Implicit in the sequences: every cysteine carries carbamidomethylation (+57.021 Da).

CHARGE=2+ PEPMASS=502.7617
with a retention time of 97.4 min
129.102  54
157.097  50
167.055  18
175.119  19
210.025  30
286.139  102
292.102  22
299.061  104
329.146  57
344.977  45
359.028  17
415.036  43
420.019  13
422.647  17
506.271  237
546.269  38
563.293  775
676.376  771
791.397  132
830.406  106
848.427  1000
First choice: (carb)-LGDLGPSFR (strong, 85%)
Theoretical neutral mass: 1003.5087 Da
Share of listed intensity explained: 92%
Bonds covered: 6 of 8
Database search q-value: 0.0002
Protein: Perilipin-4 (PLIN4, Q96Q06)
Protein positions: 1195-1203
Order not fixed by the main ion series: P6-F8
Fragment matches:
- y8+, 848.43
- y5+, 563.29
- y6+, 676.38
- y4+, 506.27
- y7+, 791.40
- b8+, 830.41
- internal-GDL, 286.14
- b3+, 329.15
- a1+, 129.10
- b1+, 157.10
- y5-NH3+, 546.27
- y1+, 175.12

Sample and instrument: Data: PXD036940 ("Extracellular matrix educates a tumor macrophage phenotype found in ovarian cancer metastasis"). The sample comes from Homo sapiens. The sample: clinical group: ovarian cancer metastasis; extract: ECM enrichment, urea solubilization, trypsin digest. Digestion: trypsin. The experiment used Q Exactive as its mass spectrometer.